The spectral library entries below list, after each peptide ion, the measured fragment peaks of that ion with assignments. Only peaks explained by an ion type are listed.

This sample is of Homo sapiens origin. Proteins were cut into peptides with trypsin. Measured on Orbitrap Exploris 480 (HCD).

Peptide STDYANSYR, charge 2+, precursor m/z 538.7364
136.0761 655 immonium Y
161.0923 464 a2
171.0767 647 b2-H2O
175.1205 161 y1
189.0874 513 b2
251.1043 204 internal SY
286.1041 340 b3-H2O
304.1144 247 b3
610.2980 931 y5
773.3567 683 y6
888.3773 999 y7
Probability correct: 0.99

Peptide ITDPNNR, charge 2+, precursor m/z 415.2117
187.1444 162 a2
197.1280 56 b2-H2O
250.6311 52 y4++
500.2579 999 y4
615.2886 174 y5
716.3367 268 y6
Probability correct: 0.98

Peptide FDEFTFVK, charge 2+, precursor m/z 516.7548
120.0808 999 immonium F
129.1030 103 y1-H2O
235.1084 121 a2
246.1806 110 y2
263.1017 101 b2
494.2958 89 y4
770.4135 148 y6
885.4327 152 y7
Probability correct: 0.99

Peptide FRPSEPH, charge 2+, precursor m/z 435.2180
120.0812 279 immonium F
156.0767 767 y1
235.1186 480 y2-H2O
253.1295 619 y2
287.1512 285 b2-NH3
304.1774 159 b2
426.2134 128 precursor-H2O++
488.2599 121 b4
566.2547 172 y5
589.3087 605 a5
617.3023 999 b5
714.3521 112 b6
Probability correct: 0.95